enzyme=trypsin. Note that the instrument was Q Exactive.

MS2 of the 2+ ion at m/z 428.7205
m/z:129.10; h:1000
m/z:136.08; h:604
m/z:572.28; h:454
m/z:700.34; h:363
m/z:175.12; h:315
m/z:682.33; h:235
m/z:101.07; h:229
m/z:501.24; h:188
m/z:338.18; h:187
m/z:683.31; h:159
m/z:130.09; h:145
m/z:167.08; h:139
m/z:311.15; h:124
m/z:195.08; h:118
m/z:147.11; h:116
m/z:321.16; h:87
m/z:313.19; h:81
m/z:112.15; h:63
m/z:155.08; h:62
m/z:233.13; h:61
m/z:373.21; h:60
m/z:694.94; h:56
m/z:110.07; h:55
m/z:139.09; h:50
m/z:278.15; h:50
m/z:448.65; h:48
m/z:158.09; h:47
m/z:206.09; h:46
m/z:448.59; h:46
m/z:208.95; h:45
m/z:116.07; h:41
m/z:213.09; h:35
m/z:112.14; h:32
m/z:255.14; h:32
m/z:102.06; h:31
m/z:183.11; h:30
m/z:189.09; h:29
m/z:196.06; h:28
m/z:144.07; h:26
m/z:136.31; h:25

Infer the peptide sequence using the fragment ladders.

Given a precursor m/z of 428.7205 and a charge of 2+, the neutral mass equals 855.426 Da.

y-ion series, C-terminus onward, starting at 19.018 (water plus a proton):
y1 175.12: +156.10 = R
y2 338.18: +163.06 = Y
y3 501.24: +163.06 = Y
y4 572.28: +71.04 = A
y5 700.34: +128.06 = Q
Taking the last y ion from MH+ leaves 156.09 = possibly R, or G + V

Reading, N- to C-terminus: <156.09>QAYYR (unresolved stretches are given as masses).

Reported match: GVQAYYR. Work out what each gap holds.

The gap of 156.09 is GV, calculated 156.090.
Total: 855.424 Da calculated, 855.426 Da from the precursor.

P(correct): 99%
Fragment matches: 175.12 [y1], 338.18 [y2], 501.24 [y3], 572.28 [y4], 700.34 [y5], 158.09 [y1-NH3], 321.16 [y2-NH3], 683.31 [y5-NH3], 139.09 [b2-H2O], 129.10 [a2], 101.07 [Imm-Q], 136.08 [Imm-Y]